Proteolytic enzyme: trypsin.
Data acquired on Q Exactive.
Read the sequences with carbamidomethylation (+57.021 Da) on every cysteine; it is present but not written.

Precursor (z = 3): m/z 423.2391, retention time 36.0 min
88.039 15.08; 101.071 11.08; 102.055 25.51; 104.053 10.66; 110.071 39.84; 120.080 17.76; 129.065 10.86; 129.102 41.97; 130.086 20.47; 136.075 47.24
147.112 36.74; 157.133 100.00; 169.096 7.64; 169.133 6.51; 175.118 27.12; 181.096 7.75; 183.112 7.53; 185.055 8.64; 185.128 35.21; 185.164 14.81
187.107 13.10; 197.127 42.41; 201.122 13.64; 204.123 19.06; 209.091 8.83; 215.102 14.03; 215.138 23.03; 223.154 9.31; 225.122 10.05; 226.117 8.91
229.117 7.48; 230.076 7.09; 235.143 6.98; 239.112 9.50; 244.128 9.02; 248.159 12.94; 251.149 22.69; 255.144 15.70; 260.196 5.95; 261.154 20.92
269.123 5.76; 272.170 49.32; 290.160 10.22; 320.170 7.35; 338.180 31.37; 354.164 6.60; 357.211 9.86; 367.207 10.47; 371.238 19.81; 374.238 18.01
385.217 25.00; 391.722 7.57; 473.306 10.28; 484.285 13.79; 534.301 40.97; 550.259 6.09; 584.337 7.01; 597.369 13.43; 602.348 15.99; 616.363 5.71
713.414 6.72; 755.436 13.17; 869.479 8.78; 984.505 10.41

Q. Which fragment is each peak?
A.
y1 +K	147.112
y2 +T	248.159
y3 +H	385.217
y4 +V	484.285
y5 +L	597.369
y7 +GT	755.436
y8 +N	869.479
y9 +D	984.505
b2 +AL	185.128
y1-H2O	129.102
y1-NH3	130.086
y3-H2O	367.207
a2	157.133
int VHT-H2O	320.170
int VHT	338.180
immonium D	88.039
immonium H	110.071

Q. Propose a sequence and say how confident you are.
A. ALVDNGTLVHTK (99%)